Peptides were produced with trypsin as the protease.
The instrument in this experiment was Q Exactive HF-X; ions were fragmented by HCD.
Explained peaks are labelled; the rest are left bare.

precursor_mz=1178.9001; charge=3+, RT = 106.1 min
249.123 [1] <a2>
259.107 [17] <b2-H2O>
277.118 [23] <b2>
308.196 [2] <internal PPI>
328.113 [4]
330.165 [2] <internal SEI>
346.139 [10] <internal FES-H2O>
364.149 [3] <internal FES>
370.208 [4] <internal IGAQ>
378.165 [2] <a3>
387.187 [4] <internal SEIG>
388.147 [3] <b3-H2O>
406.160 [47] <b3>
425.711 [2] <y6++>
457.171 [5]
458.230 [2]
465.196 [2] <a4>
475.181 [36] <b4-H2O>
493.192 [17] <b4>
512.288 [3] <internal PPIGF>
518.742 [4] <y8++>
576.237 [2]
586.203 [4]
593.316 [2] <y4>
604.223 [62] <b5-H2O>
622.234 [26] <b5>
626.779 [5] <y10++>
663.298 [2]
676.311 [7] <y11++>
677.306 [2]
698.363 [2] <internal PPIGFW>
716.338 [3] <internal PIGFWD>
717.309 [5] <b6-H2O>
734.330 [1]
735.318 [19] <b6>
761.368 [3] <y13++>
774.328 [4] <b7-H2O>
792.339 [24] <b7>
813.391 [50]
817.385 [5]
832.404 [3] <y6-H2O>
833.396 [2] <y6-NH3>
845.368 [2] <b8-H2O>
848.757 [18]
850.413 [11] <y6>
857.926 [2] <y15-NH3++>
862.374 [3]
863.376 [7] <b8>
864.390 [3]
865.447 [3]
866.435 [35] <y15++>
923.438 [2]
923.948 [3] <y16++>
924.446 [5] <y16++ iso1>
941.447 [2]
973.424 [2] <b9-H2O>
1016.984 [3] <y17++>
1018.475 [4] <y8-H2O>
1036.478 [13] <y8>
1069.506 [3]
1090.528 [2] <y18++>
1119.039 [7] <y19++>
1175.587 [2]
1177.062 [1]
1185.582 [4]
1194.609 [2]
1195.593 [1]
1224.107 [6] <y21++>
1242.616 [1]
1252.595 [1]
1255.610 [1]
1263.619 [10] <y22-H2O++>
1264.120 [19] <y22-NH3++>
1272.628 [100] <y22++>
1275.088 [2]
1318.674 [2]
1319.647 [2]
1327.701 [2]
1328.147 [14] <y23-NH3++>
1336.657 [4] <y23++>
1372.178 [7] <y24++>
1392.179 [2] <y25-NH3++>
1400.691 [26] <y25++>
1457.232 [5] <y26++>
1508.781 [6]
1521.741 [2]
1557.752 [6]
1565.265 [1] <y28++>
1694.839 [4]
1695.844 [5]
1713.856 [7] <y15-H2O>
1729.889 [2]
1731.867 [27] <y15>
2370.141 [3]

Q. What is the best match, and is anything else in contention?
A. (ac)-SFESEIGAQPPIGFWDPLGLVTDADQERFDR (prob. 0.99)

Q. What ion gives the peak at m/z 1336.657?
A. m/z 1336.657: y23++, the last 23 residues (QPPIGFWDPLGLVTDADQERFDR), charge 2+.

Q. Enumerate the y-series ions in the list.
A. y4, y6, y8, y10, y11, y13, y15, y16, y17, y18, y19, y21, y22, y23, y24, y25, y26 and y28.